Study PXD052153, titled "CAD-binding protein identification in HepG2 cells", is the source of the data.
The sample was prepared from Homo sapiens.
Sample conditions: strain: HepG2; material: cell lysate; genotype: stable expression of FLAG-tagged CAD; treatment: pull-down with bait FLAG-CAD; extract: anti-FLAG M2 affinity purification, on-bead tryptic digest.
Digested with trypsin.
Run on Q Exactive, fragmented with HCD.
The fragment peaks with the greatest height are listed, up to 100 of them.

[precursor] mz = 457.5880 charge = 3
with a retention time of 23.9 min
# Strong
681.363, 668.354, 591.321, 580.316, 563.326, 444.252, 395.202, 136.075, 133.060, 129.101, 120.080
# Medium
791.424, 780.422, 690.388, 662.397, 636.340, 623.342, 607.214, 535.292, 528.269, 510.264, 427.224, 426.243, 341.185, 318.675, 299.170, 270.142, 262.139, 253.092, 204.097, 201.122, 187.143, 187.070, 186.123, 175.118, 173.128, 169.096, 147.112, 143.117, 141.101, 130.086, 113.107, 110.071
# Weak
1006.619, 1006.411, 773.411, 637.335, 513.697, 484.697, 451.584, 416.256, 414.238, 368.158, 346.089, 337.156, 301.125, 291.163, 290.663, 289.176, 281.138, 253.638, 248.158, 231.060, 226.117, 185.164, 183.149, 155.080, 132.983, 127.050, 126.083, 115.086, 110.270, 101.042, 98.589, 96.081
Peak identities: y1 +R at 175.118; y3 +GY at 395.202; y4 +K(cam) at 580.316; y4++ at 290.663; y5 +T at 681.363; y5++ at 341.185; y6 +V at 780.422; b4 at 444.252; b5 +F at 591.321; b6 +V at 690.388; b4-H2O at 426.243; b4-NH3 at 427.224; a4 at 416.256; a5 at 563.326; a6 at 662.397; precursor-H2O+++ at 451.584; int LS-CO at 173.128; int LS at 201.122; imm(F) at 120.080; imm(Y) at 136.075
Possible identities:
  RLSSFVTK(cam)GYR: 75%
Precursor neutral mass: 1369.742 Da